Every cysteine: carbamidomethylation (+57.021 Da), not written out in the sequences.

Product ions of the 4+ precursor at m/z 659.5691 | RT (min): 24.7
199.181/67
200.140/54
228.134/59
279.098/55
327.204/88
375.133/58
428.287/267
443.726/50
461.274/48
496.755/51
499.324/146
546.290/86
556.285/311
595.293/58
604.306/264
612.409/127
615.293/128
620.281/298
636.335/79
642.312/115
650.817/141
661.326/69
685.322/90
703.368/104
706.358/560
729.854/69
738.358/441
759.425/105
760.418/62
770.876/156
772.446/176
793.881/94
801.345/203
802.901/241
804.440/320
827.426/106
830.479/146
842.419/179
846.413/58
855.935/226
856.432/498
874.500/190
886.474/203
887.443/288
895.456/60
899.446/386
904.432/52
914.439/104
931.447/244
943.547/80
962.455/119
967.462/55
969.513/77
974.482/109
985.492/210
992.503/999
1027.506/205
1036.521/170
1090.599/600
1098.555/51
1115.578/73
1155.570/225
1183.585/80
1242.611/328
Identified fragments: 428.287 -> y4; 499.324 -> y5; 612.409 -> y6; 772.446 -> y7; 886.474 -> y8; 279.098 -> b2; 801.345 -> b7; 914.439 -> b8; 1027.506 -> b9; 615.293 -> b11^2; 650.817 -> b12^2; 200.140 -> y2-H2O; 969.513 -> y9-H2O; 685.322 -> b13-H2O^2
Proposed sequence: YDAAKDHIISN(+0.98)ASCTTNCLAPLAK
Match confidence: 85%
Mods: deamidation on N11
Chemical formula: C111H179N31O39S2
Calculated monoisotopic mass: 2634.2418 Da
Precursor mass error: +2.1 ppm
Intensity explained: 17%
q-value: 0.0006

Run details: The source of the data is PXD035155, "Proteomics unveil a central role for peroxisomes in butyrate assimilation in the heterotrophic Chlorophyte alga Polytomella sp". Biological source: Polytomella sp. SAG 198.80. Sample details: strain: SAG 198.80; material: cells; medium: HAP medium with acetate (1 gC/L); time: exponential growth phase. Proteins were subjected to digestion with trypsin. Instrument | Q Exactive HF.